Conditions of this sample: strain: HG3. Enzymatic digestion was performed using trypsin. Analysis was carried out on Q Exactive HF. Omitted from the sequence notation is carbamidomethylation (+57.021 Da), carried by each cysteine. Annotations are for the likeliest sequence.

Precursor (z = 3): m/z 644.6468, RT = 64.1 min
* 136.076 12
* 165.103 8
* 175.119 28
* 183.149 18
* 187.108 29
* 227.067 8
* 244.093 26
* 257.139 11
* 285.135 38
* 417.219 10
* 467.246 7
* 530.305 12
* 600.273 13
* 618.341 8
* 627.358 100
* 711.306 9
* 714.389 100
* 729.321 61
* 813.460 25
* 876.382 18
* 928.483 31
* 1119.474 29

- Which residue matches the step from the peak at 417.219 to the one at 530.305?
  Gap: 113.086 | Match: leucine or isoleucine (L/I) | Residue mass: 113.084

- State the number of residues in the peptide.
  16 residues in total.

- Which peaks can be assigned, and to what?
  175.119 = y1+ +R, 417.219 = y3+ +QN, 530.305 = y4+ +L, 627.358 = y5+ +P, 714.389 = y6+ +S, 813.460 = y7+ +V, 928.483 = y8+ +D, 285.135 = b2+ +HF, 600.273 = b5+ +TVD, 729.321 = b6+ +E, 876.382 = b7+ +F, 1119.474 = b9+ +QD, 711.306 = b6-H2O+, 257.139 = a2+, 187.108 = VS internal, 244.093 = QD internal

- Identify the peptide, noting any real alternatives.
  HFTVDEFQDVSPLQNR
Match probability: 99%